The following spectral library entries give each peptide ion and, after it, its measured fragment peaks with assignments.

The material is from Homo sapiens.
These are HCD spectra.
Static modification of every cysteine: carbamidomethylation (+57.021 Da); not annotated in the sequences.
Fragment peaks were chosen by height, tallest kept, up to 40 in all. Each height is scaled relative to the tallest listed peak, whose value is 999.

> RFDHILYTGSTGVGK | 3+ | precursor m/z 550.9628
110.072 45 H immonium
129.103 52 y1-H2O
136.077 120 Y immonium
204.136 104 y2
242.152 34
249.161 45
264.639 86
278.637 273 b4++
303.207 27 y3
321.181 61
335.179 332 b5++
360.227 74 y4
377.723 52
391.722 145 b6++
419.207 200 b3
420.205 38
461.274 57 y5
473.255 37 b7++
484.771 33
514.773 26 b8-H2O++
528.269 27 a4
538.254 29 b4-H2O
539.246 27 b4-NH3
548.309 45 y6
556.267 999 b4
605.331 188 y7
641.357 60 a5
648.303 26
665.835 30 b12-H2O++
666.327 33 b12-NH3++
669.352 262 b5
688.370 28 y8-H2O
706.378 290 y8
754.446 26 a6
782.437 120 b6
851.429 43 y9-H2O
857.490 46
858.491 61
869.444 310 y9
982.527 158 y10
Confidence: 99%

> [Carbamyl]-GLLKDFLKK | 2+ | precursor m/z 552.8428
120.081 112 F immonium
129.102 999 y1-H2O
130.086 270 y1-NH3
143.118 68
147.113 354 y1
171.113 40
183.149 27
186.123 66 a2
211.144 25
214.118 359 b2
226.118 23
242.186 106 int(LK)
244.129 44 int(KD)
257.197 50 y2-H2O
263.102 75 int(DF)
275.207 142 y2
299.207 32 a3
327.202 66 b3
357.212 32 int(LKD)
376.186 55 int(DFL)
388.292 25 y3
389.743 30 y6++
446.286 89 y7++
502.829 25 y8++
504.281 147 int(LKDF)
527.317 34
531.339 188
535.361 82 y4
544.330 67 precursor-NH3++
570.324 80 b5
617.365 46
632.377 84 y5-H2O
650.387 143 y5
674.385 30
717.392 48 b6
745.459 30
760.472 24 y6-H2O
778.481 200 y6
787.471 63
891.565 107 y7
Confidence: 99%